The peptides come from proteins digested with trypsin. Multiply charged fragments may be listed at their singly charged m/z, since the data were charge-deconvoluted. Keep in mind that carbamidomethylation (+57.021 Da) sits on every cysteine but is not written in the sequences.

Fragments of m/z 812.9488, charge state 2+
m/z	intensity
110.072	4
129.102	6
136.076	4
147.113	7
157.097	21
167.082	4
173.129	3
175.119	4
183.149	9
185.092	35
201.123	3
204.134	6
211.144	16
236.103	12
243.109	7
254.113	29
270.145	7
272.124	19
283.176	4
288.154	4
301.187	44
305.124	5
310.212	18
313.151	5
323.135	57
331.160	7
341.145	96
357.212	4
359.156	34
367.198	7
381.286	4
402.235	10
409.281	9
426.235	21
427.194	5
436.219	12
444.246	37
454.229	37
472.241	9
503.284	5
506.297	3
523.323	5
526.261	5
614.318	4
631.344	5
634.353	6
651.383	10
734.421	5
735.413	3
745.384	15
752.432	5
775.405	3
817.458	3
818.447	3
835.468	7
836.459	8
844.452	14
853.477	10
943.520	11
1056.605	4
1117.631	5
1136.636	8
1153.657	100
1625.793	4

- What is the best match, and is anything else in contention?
  SPSSIPLVVNQTTPGK - firm

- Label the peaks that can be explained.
  m/z 129.102: y1-H2O
m/z 147.113: y1
m/z 157.097: a2
m/z 167.082: b2-H2O
m/z 173.129: int(SI-CO)
m/z 183.149: int(IP-CO)
m/z 185.092: b2
m/z 201.123: int(SI)
m/z 204.134: y2
m/z 211.144: int(IP)
m/z 243.109: int(NQ)
m/z 254.113: b3-H2O
m/z 270.145: int(SSI-H2O)
m/z 272.124: b3
m/z 283.176: y3-H2O
m/z 288.154: int(SSI)
m/z 301.187: y3
m/z 310.212: int(PLV)
m/z 331.160: a4
m/z 341.145: b4-H2O
m/z 359.156: b4
m/z 402.235: y4
m/z 409.281: int(PLVV)
m/z 444.246: a5
m/z 454.229: b5-H2O
m/z 472.241: b5
m/z 503.284: y5
m/z 523.323: int(PLVVN)
m/z 614.318: y6-NH3
m/z 631.344: y6
m/z 651.383: int(PLVVNQ)
m/z 745.384: y7
m/z 844.452: y8
m/z 943.520: y9
m/z 1056.605: y10
m/z 1136.636: y11-NH3
m/z 1153.657: y11

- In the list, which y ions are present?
  y1, y2, y3, y4, y5, y6, y7, y8, y9, y10 and y11.

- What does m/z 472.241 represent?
  That's b5 at m/z 472.241, in other words the first 5 residues (SPSSI), charge 1+.